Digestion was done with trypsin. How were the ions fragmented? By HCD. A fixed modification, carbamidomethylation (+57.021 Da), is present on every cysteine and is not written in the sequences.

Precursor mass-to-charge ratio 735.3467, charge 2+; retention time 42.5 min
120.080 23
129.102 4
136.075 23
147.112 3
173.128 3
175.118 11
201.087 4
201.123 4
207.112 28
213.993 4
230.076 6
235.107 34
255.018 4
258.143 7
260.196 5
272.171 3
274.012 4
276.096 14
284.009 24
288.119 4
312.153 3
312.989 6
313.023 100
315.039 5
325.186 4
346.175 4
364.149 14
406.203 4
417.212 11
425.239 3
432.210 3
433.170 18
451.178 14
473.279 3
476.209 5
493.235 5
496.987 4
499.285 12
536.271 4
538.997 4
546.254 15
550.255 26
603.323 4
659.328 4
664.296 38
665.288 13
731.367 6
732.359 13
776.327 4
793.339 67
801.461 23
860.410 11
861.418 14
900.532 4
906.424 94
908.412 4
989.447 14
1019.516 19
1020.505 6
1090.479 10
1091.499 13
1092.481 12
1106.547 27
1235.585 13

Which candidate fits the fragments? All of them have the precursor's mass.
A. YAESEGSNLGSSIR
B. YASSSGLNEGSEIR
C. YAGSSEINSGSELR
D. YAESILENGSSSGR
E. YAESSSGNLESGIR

Candidate D. Matching the b and y ions to the spectrum gives 7 for A, 3 for B, 3 for C, 13 for D and 7 for E.

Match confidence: very high, 99%
Interpreted peaks: imm. Y = 136.075 | internal-SI-CO = 173.128 | y1 = 175.118 | internal-AE = 201.087 | internal-SI = 201.123 | a2 = 207.112 | b2 = 235.107 | internal-AES = 288.119 | b3 = 364.149 | y4 = 406.203 | b4-H2O = 433.170 | b4 = 451.178 | y5-NH3 = 476.209 | y5 = 493.235 | b5-H2O = 546.254 | y6 = 550.255 | y7 = 664.296 | y8 = 793.339 | y9 = 906.424 | y10 = 1019.516 | y11 = 1106.547 | y12 = 1235.585